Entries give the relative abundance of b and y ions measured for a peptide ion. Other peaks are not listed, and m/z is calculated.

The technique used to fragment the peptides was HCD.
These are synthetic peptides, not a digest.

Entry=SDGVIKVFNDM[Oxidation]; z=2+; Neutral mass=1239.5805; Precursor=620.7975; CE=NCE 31
Ion m/z	intensity	Ion
166.053	47	y1
203.066	42	b2
260.088	100	b3
281.080	51	y2
359.156	53	b4
395.123	22	y3
542.192	17	y4
600.335	5	b6
641.260	11	y5
699.404	20	b7
769.355	45	y6
846.472	11	b8
882.439	71	y7
960.515	6	b9
981.507	6	y8
1038.529	17	y9
1075.542	10	b10

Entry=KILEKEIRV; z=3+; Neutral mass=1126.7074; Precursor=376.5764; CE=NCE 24
Ion m/z	intensity	Ion
274.187	4	y2
322.708	8	y5++
355.270	2	b3
371.229	100	b6++
387.229	2	y6++
387.271	20	y3
443.771	35	y7++
484.313	4	b4
500.314	48	y8++
516.314	26	y4
612.408	2	b5
644.409	6	y5
773.452	5	y6

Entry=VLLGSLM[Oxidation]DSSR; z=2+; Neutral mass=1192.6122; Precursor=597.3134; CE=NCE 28
Ion m/z	intensity	Ion
175.119	2	y1
213.160	99	b2
262.151	2	y2
326.244	10	b3
349.183	9	y3
362.668	2	y6++
383.265	3	b4
406.184	7	y7++
434.695	4	y8++
464.210	10	y4
470.297	2	b5
491.237	73	y9++
547.779	14	y10++
611.245	21	y5
724.329	14	y6
811.361	22	y7
868.383	100	y8
981.467	86	y9
1094.551	5	y10

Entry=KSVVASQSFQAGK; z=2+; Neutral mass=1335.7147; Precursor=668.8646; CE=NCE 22
Ion m/z	intensity	Ion
147.113	17	y1
204.134	40	y2
216.134	20	b2
275.171	41	y3
315.203	29	b3
403.230	12	y4
414.271	56	b4
485.308	51	b5
511.767	4	y10++
550.298	11	y5
561.301	5	y11++
567.301	6	b11++
572.340	13	b6
604.817	10	y12++
637.330	35	y6
700.399	18	b7
765.389	19	y7
787.431	4	b8
852.421	73	y8
923.458	100	y9
934.499	13	b9
1022.527	48	y10
1062.558	26	b10
1121.595	30	y11
1133.595	31	b11
1190.616	18	b12
1208.627	82	y12

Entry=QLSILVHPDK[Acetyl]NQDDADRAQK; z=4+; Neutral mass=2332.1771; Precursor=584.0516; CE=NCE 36
Ion m/z	intensity	Ion
147.113	22	y1
242.150	12	b2
251.658	5	y4++
275.171	2	y2
329.182	4	b3
344.690	21	y6++
402.204	8	y7++
459.717	3	y8++
502.310	16	y4
514.910	10	y13+++
523.747	3	y9++
560.596	16	y14+++
617.337	13	y5
631.313	13	y16+++
665.821	14	y11++
688.374	36	y6
723.334	5	y12++
771.861	100	y13++
803.401	37	y7
840.390	26	y14++
889.924	3	y15++
918.428	34	y8
946.466	4	y16++
1046.486	13	y9
1160.529	10	y10
1542.714	8	y13

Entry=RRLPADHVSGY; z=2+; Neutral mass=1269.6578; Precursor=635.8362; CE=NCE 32
Ion m/z	intensity	Ion
182.081	9	y1
239.103	5	y2
313.210	3	b2
326.135	4	y3
355.209	50	b6++
423.738	35	b7++
425.203	5	y4
426.294	6	b3
473.272	20	b8++
516.789	6	b9++
545.299	14	b10++
562.262	81	y5
594.383	7	b5
709.410	100	b6
748.326	3	y7
845.379	13	y8
958.463	3	y9

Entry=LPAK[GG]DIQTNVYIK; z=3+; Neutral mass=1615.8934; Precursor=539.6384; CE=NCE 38
Ion m/z	intensity	Ion
147.113	91	y1
211.144	27	b2
260.197	74	y2
282.181	8	b3
320.177	14	b5++
369.213	2	y6++
376.719	4	b6++
423.260	100	y3
440.748	2	b7++
522.329	46	y4
524.319	11	b4
636.372	48	y5
639.346	90	b5
703.886	2	y11++
737.419	99	y6
752.430	21	b6
865.478	21	y7
880.489	8	b7
978.562	11	y8
1093.589	17	y9
1335.727	3	y10

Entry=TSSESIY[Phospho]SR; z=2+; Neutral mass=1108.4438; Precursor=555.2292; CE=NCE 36
Ion m/z	intensity	Ion
175.119	12	y1
189.087	32	b2
262.151	9	y2
276.119	2	b3
309.636	3	y4++
353.152	1	y5++
505.181	45	y3
618.265	30	y4
705.297	100	y5
834.339	13	y6
921.371	52	y7
1008.403	8	y8

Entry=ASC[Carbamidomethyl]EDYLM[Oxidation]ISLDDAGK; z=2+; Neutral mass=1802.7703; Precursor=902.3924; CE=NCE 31
Ion m/z	intensity	Ion
147.113	7	y1
159.076	7	b2
204.134	24	y2
275.171	27	y3
319.107	10	b3
390.198	29	y4
448.150	8	b4
505.225	34	y5
563.177	16	b5
618.309	27	y6
705.341	100	y7
726.240	11	b6
818.425	59	y8
823.358	2	y14++
839.324	8	b7
965.461	57	y9
986.359	7	b8
1078.545	44	y10
1099.443	3	b9
1241.608	22	y11
1356.635	24	y12
1485.678	11	y13
1645.708	1	y14

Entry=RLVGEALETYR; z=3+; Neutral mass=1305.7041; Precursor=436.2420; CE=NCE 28
Ion m/z	intensity	Ion
175.119	14	y1
220.119	1	y3++
270.192	3	b2
278.166	2	b5++
313.685	3	b6++
338.182	12	y2
341.182	4	y5++
369.261	8	b3
426.282	13	b4
439.230	52	y3
555.325	67	b5
568.273	100	y4
626.362	98	b6
681.357	21	y5
739.446	14	b7
752.394	6	y6
868.489	2	b8

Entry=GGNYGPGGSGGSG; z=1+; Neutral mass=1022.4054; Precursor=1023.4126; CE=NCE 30
Ion m/z	intensity	Ion
229.093	4	b3
421.168	5	y6
449.178	4	b5
478.189	3	y7
575.242	100	y8
603.252	3	b7
632.263	54	y9
660.274	3	b8
747.306	5	b9
795.327	11	y10
804.327	3	b10

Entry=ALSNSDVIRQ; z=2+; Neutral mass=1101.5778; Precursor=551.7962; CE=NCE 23
Ion m/z	intensity	Ion
147.076	11	y1
185.128	43	b2
272.160	11	b3
303.178	25	y2
386.203	4	b4
416.262	18	y3
459.736	24	y8++
473.235	8	b5
478.762	6	b9++
515.330	8	y4
516.278	7	y9++
588.262	4	b6
630.357	21	y5
687.331	6	b7
717.389	26	y6
800.415	6	b8
831.432	24	y7
918.464	100	y8
956.516	13	b9

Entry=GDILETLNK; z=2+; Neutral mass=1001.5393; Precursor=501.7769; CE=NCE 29
Ion m/z	intensity	Ion
147.113	5	y1
173.056	8	b2
261.156	21	y2
286.140	43	b3
359.211	2	y6++
374.240	8	y3
399.224	5	b4
415.753	7	y7++
475.287	28	y4
528.266	2	b5
604.330	82	y5
717.414	100	y6
830.498	13	y7

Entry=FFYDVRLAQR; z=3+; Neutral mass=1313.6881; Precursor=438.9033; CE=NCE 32
Ion m/z	intensity	Ion
175.119	7	y1
295.144	3	b2
322.204	1	y5++
371.738	100	y6++
374.215	3	y3
429.251	7	y7++
487.299	6	y4
510.783	50	y8++
584.317	47	y9++